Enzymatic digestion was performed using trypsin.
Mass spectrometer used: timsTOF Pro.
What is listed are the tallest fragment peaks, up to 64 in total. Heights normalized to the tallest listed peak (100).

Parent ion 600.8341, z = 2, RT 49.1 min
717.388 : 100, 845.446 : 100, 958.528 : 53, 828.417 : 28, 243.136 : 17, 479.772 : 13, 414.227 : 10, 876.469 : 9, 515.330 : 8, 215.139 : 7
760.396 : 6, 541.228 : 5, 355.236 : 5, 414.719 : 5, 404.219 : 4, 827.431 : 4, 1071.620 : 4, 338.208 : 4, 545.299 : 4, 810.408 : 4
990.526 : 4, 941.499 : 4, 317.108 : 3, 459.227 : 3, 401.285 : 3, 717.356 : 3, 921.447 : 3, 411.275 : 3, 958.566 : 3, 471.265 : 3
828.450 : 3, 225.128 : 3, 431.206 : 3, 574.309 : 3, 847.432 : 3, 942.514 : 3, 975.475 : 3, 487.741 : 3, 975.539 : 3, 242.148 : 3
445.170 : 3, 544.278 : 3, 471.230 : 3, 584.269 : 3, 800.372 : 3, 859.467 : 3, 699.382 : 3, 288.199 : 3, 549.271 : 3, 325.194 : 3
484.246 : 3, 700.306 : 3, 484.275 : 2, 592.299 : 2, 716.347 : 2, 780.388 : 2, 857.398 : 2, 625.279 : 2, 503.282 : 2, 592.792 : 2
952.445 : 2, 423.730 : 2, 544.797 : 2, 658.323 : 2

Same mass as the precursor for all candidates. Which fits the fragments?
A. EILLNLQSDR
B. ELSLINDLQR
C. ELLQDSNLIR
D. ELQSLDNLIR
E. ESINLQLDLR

Candidate C, ELLQDSNLIR. The number of matched b and y ions is 5 for A, 4 for B, 11 for C, 8 for D and 2 for E.

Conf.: 99%
Matched peaks: 717.388: y6; 845.446: y7; 958.528: y8; 828.417: y7-NH3; 243.136: b2; 479.772: y8^2; 414.227: y7-H2O^2; 515.330: y4; 215.139: a2; 414.719: y7-NH3^2; 827.431: y7-H2O; 1071.620: y9; 338.208: b3-H2O; 941.499: y8-NH3; 317.108: internal-DSN; 401.285: y3; 471.265: y8-NH3^2; 225.128: b2-H2O; 242.148: internal-LQ; 445.170: internal-QDSN; 800.372: b7; 699.382: y6-H2O; 288.199: y2; 484.275: b4